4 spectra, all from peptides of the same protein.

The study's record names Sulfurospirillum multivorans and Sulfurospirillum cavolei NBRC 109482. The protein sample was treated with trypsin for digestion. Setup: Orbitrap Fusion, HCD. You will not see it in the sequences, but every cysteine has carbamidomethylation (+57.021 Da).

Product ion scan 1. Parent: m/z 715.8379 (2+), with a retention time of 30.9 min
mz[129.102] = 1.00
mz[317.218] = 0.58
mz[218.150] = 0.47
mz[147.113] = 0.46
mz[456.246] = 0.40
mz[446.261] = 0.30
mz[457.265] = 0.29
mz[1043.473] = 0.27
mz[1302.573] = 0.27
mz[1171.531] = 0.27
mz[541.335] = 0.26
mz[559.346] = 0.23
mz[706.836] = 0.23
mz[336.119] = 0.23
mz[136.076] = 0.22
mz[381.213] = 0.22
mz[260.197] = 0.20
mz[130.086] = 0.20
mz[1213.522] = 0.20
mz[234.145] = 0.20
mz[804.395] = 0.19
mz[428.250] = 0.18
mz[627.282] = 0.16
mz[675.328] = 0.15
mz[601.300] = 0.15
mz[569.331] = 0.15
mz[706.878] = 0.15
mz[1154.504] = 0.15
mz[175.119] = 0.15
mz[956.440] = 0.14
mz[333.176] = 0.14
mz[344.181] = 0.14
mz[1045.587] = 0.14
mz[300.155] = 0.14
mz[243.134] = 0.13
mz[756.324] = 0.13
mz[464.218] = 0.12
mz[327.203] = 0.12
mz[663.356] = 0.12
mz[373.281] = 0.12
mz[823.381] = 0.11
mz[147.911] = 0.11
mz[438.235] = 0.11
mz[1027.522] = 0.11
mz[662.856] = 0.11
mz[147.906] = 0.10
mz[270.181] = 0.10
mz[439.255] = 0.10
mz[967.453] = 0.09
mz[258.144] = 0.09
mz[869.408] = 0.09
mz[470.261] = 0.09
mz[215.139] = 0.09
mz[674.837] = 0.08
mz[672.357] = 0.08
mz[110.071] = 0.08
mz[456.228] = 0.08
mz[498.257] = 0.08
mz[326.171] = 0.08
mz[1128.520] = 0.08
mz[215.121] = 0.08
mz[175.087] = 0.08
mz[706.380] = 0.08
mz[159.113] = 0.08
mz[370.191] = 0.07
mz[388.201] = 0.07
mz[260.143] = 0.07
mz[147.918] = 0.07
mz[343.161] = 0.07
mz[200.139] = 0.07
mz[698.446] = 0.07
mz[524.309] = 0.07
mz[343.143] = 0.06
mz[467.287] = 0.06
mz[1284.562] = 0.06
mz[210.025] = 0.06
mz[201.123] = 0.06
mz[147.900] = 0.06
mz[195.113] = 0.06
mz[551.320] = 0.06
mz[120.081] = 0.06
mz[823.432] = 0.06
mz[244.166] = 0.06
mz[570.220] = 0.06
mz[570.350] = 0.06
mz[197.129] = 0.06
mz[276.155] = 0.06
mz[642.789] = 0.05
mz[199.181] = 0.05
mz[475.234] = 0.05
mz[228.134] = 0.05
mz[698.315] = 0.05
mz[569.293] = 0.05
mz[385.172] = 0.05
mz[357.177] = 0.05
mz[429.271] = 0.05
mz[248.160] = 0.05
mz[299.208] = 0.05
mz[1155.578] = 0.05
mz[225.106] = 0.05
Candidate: KMQSSLEYMDAK
Estimated probability: 0.99
Competing matches: none close
Annotated peaks: 147.113 -> y1+ +K | 218.150 -> y2+ +A | 333.176 -> y3+ +D | 464.218 -> y4+ +M | 627.282 -> y5+ +Y | 756.324 -> y6+ +E | 869.408 -> y7+ +L | 956.440 -> y8+ +S | 1043.473 -> y9+ +S | 1171.531 -> y10+ +Q | 1302.573 -> y11+ +M | 260.143 -> b2+ +KM | 388.201 -> b3+ +Q | 475.234 -> b4+ +S | 804.395 -> b7+ +SLE | 967.453 -> b8+ +Y | 1213.522 -> b10+ +MD | 1284.562 -> b11+ +A | 642.789 -> b11++ | 129.102 -> y1-H2O+ | 130.086 -> y1-NH3+ | 200.139 -> y2-H2O+ | 201.123 -> y2-NH3+ | 1154.504 -> y10-NH3+ | 370.191 -> b3-H2O+ | 706.836 -> prec-H2O++ | 136.076 -> imm. Y

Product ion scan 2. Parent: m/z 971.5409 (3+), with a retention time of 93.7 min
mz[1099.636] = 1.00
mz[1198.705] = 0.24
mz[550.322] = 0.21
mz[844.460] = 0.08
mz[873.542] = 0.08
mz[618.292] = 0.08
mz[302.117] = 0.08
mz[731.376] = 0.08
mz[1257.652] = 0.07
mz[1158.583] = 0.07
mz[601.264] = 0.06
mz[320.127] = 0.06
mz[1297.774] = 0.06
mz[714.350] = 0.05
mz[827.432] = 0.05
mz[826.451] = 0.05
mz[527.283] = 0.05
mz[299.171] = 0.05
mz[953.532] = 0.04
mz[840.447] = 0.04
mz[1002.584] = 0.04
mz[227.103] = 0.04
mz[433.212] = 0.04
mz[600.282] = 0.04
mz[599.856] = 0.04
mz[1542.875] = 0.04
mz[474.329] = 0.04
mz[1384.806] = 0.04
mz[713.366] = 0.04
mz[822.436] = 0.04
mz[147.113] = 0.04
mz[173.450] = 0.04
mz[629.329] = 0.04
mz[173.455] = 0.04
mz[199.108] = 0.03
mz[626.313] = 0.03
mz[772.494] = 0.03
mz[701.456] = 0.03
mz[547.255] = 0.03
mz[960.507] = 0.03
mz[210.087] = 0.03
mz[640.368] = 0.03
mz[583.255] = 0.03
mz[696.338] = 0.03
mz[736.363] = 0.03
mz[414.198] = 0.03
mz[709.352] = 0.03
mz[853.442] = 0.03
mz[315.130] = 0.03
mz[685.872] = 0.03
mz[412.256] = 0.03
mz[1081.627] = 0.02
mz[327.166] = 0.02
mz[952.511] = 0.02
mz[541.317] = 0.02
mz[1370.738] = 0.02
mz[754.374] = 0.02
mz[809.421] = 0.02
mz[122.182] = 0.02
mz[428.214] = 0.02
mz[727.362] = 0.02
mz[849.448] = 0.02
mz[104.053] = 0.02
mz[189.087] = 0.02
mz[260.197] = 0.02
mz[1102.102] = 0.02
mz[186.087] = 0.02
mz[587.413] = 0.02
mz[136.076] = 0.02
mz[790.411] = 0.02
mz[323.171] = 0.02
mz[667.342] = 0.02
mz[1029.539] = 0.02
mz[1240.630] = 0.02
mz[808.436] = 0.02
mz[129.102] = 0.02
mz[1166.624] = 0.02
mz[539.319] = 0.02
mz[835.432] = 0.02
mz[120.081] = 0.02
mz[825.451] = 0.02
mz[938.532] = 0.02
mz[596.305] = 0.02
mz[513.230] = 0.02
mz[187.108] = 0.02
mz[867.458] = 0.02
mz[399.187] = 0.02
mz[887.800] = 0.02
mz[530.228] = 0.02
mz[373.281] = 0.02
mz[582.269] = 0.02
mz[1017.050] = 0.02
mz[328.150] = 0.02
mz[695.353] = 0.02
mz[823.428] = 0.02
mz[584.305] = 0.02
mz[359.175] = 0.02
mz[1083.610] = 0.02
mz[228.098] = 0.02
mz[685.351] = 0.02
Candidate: STMLNALLGQEVLGTSVVPETANLTLIK
Estimated probability: 0.99
Competing matches: none close
Annotated peaks: 147.113 -> y1+ +K | 260.197 -> y2+ +I | 373.281 -> y3+ +L | 474.329 -> y4+ +T | 587.413 -> y5+ +L | 701.456 -> y6+ +N | 772.494 -> y7+ +A | 873.542 -> y8+ +T | 1002.584 -> y9+ +E | 1099.636 -> y10+ +P | 550.322 -> y10++ | 1198.705 -> y11+ +V | 599.856 -> y11++ | 1297.774 -> y12+ +V | 1384.806 -> y13+ +S | 1542.875 -> y15+ +GT | 189.087 -> b2+ +ST | 320.127 -> b3+ +M | 433.212 -> b4+ +L | 547.255 -> b5+ +N | 618.292 -> b6+ +A | 731.376 -> b7+ +L | 844.460 -> b8+ +L | 1029.539 -> b10+ +GQ | 1158.583 -> b11+ +E | 1257.652 -> b12+ +V | 1370.738 -> b13+ +L | 129.102 -> y1-H2O+ | 1081.627 -> y10-H2O+ | 541.317 -> y10-H2O++ | 302.117 -> b3-H2O+ | 530.228 -> b5-NH3+ | 600.282 -> b6-H2O+ | 601.264 -> b6-NH3+ | 713.366 -> b7-H2O+ | 714.350 -> b7-NH3+ | 826.451 -> b8-H2O+ | 827.432 -> b8-NH3+ | 1240.630 -> b12-NH3+ | 186.087 -> int. NA | 187.108 -> int. SV | 199.108 -> int. PE-CO | 227.103 -> int. PE | 299.171 -> int. LNA | 315.130 -> int. GQE | 328.150 -> int. PET | 359.175 -> int. MLN | 399.187 -> int. PETA | 412.256 -> int. LNAL | 414.198 -> int. GQEV | 428.214 -> int. LGQE | 513.230 -> int. PETAN | 626.313 -> int. PETANL | 104.053 -> imm. M

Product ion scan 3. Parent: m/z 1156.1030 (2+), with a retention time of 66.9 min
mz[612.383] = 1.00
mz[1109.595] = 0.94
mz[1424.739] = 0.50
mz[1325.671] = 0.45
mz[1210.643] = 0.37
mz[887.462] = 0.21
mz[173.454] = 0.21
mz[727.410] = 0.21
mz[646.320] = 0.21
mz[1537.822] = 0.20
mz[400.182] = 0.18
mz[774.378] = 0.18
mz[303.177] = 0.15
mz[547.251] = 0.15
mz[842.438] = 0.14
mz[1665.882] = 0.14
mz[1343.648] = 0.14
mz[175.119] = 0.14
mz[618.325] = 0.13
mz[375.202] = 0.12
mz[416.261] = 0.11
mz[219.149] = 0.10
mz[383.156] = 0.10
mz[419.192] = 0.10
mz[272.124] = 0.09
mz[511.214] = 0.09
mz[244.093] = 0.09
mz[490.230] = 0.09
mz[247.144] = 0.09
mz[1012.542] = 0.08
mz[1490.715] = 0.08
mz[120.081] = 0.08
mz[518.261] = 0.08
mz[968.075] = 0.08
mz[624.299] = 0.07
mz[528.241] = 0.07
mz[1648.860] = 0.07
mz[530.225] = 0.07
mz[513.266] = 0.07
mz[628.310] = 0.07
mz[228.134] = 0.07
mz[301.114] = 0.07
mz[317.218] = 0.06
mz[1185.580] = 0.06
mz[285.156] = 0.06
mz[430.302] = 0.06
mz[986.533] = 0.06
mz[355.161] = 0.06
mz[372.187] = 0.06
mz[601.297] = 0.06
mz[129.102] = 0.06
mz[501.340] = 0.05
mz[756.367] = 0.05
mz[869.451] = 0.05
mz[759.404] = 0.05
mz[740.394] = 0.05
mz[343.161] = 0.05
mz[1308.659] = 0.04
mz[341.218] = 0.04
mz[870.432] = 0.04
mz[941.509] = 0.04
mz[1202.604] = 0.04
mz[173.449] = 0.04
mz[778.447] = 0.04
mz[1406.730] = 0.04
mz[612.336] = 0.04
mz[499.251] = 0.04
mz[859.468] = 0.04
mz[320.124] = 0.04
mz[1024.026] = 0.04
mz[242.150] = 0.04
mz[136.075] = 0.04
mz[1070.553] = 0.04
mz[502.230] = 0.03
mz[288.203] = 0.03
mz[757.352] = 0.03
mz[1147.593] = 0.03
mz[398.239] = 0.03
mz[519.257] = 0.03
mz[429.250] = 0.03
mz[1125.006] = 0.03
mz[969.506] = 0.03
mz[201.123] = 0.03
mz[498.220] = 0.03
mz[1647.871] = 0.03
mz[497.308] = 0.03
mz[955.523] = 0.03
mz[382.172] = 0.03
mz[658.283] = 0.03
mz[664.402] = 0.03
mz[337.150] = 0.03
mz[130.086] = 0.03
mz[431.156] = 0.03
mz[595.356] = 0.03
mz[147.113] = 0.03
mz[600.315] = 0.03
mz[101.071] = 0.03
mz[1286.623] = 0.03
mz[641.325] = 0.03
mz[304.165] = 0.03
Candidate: FVQDGVQIVDTPGLDDPVIQR
Estimated probability: 0.99
Competing matches: none close
Annotated peaks: 175.119 -> y1+ +R | 303.177 -> y2+ +Q | 416.261 -> y3+ +I | 612.383 -> y5+ +PV | 727.410 -> y6+ +D | 842.438 -> y7+ +D | 955.523 -> y8+ +L | 1012.542 -> y9+ +G | 1109.595 -> y10+ +P | 1210.643 -> y11+ +T | 1325.671 -> y12+ +D | 1424.739 -> y13+ +V | 1537.822 -> y14+ +I | 1665.882 -> y15+ +Q | 247.144 -> b2+ +FV | 375.202 -> b3+ +Q | 490.230 -> b4+ +D | 547.251 -> b5+ +G | 646.320 -> b6+ +V | 774.378 -> b7+ +Q | 887.462 -> b8+ +I | 986.533 -> b9+ +V | 1202.604 -> b11+ +DT | 595.356 -> y5-NH3+ | 1406.730 -> y13-H2O+ | 1647.871 -> y15-H2O+ | 1648.860 -> y15-NH3+ | 1024.026 -> y19-H2O++ | 530.225 -> b5-NH3+ | 628.310 -> b6-H2O+ | 756.367 -> b7-H2O+ | 757.352 -> b7-NH3+ | 869.451 -> b8-H2O+ | 870.432 -> b8-NH3+ | 969.506 -> b9-NH3+ | 1185.580 -> b11-NH3+ | 219.149 -> a2+ | 519.257 -> a5+ | 618.325 -> a6+ | 859.468 -> a8+ | 1147.593 -> prec-NH3++ | 228.134 -> int. VQ | 242.150 -> int. QI | 244.093 -> int. QD | 272.124 -> int. DGV | 285.156 -> int. GVQ | 301.114 -> int. QDG | 341.218 -> int. VQI | 343.161 -> int. VQD | 398.239 -> int. GVQI | 400.182 -> int. VQDG | 498.220 -> int. PGLDD | 101.071 -> imm. Q | 120.081 -> imm. F

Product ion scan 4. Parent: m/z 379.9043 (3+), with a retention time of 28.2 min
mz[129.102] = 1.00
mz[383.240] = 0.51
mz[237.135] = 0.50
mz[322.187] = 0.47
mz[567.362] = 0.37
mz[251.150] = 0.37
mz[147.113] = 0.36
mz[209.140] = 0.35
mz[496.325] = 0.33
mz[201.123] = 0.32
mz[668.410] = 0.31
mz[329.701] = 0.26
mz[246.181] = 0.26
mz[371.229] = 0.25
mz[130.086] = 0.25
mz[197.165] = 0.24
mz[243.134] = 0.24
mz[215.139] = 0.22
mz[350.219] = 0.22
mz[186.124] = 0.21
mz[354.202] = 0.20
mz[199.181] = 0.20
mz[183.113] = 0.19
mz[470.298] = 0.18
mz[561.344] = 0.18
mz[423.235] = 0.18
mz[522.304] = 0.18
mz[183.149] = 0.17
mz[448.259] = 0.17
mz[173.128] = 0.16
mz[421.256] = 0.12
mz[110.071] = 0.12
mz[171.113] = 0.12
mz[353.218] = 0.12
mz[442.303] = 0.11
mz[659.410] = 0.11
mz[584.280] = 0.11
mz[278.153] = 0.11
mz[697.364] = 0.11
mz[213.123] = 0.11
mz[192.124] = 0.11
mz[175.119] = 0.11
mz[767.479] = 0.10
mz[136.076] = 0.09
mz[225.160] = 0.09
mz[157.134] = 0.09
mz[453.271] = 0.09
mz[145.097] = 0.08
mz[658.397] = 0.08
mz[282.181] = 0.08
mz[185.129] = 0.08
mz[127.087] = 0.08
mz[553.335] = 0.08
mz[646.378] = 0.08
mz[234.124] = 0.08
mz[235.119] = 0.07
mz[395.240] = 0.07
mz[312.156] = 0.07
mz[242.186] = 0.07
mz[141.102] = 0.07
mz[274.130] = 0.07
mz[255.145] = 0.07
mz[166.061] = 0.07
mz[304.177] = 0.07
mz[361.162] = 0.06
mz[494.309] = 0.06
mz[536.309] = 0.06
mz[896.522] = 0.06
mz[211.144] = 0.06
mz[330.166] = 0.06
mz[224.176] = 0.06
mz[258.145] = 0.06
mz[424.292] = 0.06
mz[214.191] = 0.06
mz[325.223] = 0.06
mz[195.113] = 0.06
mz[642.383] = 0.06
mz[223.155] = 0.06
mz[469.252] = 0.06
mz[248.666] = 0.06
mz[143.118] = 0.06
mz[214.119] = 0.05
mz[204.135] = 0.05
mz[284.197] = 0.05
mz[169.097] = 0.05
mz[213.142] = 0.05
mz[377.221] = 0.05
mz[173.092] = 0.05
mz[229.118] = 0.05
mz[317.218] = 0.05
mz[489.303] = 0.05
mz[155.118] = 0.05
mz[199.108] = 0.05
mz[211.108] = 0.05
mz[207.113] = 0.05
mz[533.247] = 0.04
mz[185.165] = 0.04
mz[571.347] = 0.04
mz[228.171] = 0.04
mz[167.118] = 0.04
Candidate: KIEVTALHVK
Estimated probability: 0.99
Competing matches: none close
Annotated peaks: 147.113 -> y1+ +K | 246.181 -> y2+ +V | 383.240 -> y3+ +H | 192.124 -> y3++ | 496.325 -> y4+ +L | 248.666 -> y4++ | 567.362 -> y5+ +A | 668.410 -> y6+ +T | 767.479 -> y7+ +V | 896.522 -> y8+ +E | 242.186 -> b2+ +KI | 371.229 -> b3+ +E | 470.298 -> b4+ +V | 571.347 -> b5+ +T | 642.383 -> b6+ +A | 129.102 -> y1-H2O+ | 130.086 -> y1-NH3+ | 228.171 -> y2-H2O+ | 224.176 -> b2-H2O+ | 225.160 -> b2-NH3+ | 353.218 -> b3-H2O+ | 354.202 -> b3-NH3+ | 453.271 -> b4-NH3+ | 553.335 -> b5-H2O+ | 214.191 -> a2+ | 442.303 -> a4+ | 312.156 -> int. EVT-H2O | 322.187 -> int. ALH | 330.166 -> int. EVT | 350.219 -> int. LHV | 421.256 -> int. ALHV | 423.235 -> int. TALH | 110.071 -> imm. H

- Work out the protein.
  Dynamin-like domain-containing protein (SMUL_0553, A0AA86DXA7, Sulfurospirillum multivorans).

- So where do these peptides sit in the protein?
  KIEVTALHVK (138-147), STMLNALLGQEVLGTSVVPETANLTLIK (208-235), FVQDGVQIVDTPGLDDPVIQR (325-345), KMQSSLEYMDAK (627-638).

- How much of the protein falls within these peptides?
  71 of its 790 residues (9%).